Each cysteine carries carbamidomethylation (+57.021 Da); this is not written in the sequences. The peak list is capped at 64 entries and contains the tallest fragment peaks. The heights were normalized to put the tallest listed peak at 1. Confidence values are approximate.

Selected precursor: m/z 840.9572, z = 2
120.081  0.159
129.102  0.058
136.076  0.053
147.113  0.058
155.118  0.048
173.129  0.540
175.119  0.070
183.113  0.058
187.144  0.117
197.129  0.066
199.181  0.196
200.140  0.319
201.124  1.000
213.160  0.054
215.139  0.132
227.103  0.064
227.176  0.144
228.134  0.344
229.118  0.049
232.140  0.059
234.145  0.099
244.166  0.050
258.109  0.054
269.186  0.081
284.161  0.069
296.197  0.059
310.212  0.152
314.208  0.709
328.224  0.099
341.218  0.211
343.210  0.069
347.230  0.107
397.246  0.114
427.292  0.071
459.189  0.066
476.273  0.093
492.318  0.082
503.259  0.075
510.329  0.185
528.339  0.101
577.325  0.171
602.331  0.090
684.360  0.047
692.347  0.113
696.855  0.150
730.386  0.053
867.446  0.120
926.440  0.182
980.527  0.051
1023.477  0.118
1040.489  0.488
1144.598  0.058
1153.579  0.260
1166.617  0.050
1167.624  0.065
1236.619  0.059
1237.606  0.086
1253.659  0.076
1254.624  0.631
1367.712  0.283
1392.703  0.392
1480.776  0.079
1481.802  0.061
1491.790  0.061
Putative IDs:
1) SIIITINSFDTELSK (99%)
Calculated monoisotopic mass: 1679.8982 Da | Matched intensity: 68% | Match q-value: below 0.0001 | Residues the ladder does not order: S1-I2, S8-F9
Annotation: imm F at 120.081, y1-H2O at 129.102, y1 at 147.113, a2 at 173.129, b2-H2O at 183.113, internal IT-CO at 187.144, internal IT-H2O at 197.129, internal II-CO at 199.181, b2 at 201.124, internal IT at 215.139, internal II at 227.176, y2 at 234.145, b3-H2O at 296.197, internal IIT-H2O at 310.212, b3 at 314.208, internal IIT at 328.224, y3 at 347.230, b4 at 427.292, y4 at 476.273, b5-H2O at 510.329, b5 at 528.339, y5 at 577.325, y12(2+) at 684.360, y6 at 692.347, y8 at 926.440, y9-NH3 at 1023.477, y9 at 1040.489, y10 at 1153.579, y11-H2O at 1236.619, y11-NH3 at 1237.606, y11 at 1254.624, y12 at 1367.712, y13 at 1480.776
Likely interfering peptide: NLIVESNQEVPEWLHQVAAEGR/3 at m/z 840.10, with y1 at 175.119, b2 at 228.134, y2 at 232.140, b3 at 341.218, y5 at 503.259, y6 at 602.331, y7 at 730.386, y8 at 867.446, y9 at 980.527, y12 at 1392.703

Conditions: The peptides come from proteins digested with trypsin. Acquired with HCD fragmentation.